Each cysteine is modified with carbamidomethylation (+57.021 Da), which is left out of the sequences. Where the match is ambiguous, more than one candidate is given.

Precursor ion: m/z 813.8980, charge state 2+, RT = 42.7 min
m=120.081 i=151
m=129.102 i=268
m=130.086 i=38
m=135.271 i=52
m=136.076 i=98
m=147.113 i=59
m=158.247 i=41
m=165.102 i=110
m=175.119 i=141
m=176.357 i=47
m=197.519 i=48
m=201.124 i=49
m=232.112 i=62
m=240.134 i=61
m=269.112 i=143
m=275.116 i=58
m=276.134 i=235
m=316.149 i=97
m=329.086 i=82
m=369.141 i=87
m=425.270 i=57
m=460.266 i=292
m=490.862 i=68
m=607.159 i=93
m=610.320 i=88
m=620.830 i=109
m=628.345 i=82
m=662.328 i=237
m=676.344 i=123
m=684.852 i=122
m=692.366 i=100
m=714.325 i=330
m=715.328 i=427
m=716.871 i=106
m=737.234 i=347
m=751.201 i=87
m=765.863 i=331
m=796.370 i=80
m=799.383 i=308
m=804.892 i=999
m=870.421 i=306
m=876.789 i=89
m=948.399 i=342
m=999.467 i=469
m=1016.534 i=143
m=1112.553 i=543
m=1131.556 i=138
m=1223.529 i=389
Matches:
#1 EEQKLEAHSDWVR (almost certain, 99%)
PTMs: none
Chemical formula: C70H107N21O24
Calculated monoisotopic mass: 1625.7798 Da
Intensity explained: 44%
Backbone bonds with an ion: 9 of 12
From protein: Protein SEC13 homolog (SEC13, P55735)
Protein positions: 204-216
Organism: Homo sapiens
Observed mass: 1625.781 Da
Order not shown by the fragments: S9-D10, W11-V12
Annotated peaks:
  175.119 y1
  460.266 y3
  662.328 y5
  799.383 y6
  870.421 y7
  999.467 y8
  1112.553 y9
  620.830 y10^2+
  684.852 y11^2+
  676.344 y11-NH3^2+
  369.141 b3-H2O
  610.320 b5-H2O
  804.892 p-H2O^2+

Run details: Origin (species): Homo sapiens. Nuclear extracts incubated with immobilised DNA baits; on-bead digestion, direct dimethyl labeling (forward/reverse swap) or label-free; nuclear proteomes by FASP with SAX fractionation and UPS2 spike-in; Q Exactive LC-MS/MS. Conditions of this sample: material: peripheral blood mononuclear cell nuclear extract; treatment: none (nuclear proteome); extract: nuclear extract, FASP digest; method: label-free, SAX fractionation; fraction: SAX pH 6. Proteolytic enzyme: trypsin. Ions fragmented via HCD.